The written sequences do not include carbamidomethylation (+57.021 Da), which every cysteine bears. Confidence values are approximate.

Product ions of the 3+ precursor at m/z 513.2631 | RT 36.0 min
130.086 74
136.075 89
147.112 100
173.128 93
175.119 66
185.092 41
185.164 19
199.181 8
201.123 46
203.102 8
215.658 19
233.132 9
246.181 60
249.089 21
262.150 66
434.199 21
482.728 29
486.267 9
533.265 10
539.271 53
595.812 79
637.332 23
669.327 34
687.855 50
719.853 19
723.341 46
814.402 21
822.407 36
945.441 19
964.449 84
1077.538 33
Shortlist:
- VTM(+15.99)LISGRCQ(+0.98)EVK	95%
Modifications: oxidation on M3 and deamidation on Q10
Molecular formula: C63H112N18O22S2
Monoisotopic mass: 1536.7640 Da
Error: +2.3 ppm
Cleavages seen: 7 of 12
Taxon: Homo sapiens
Observed mass: 1536.767 Da
Order not fixed by the main ion series: S6-E11
Fragment annotation:
147.112: y1 +K
246.181: y2 +V
964.449: y8
482.728: y8++
1077.538: y9 +I
539.271: y9++
595.812: y10++ +L
669.327: y11++ +M(+15.99)
719.853: y12++ +T
201.123: b2 +VT
130.086: y1-NH3
637.332: y11-CH4SO++
687.855: y12-CH4SO++
173.128: a2
249.089: TM(+15.99) internal

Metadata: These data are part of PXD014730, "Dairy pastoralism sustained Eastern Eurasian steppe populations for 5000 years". Sampled organism(s): Homo sapiens. Ancient dental calculus from individuals at archaeological sites in the Eastern Eurasian steppe was analysed by shotgun proteomics to detect dietary milk proteins. The aim was to date the onset of ruminant and horse dairying across about 5000 years. Experimental condition: material: dental calculus; extract: demineralized, SP3 protein extraction. Digested with trypsin. Instrument for these spectra: Q Exactive.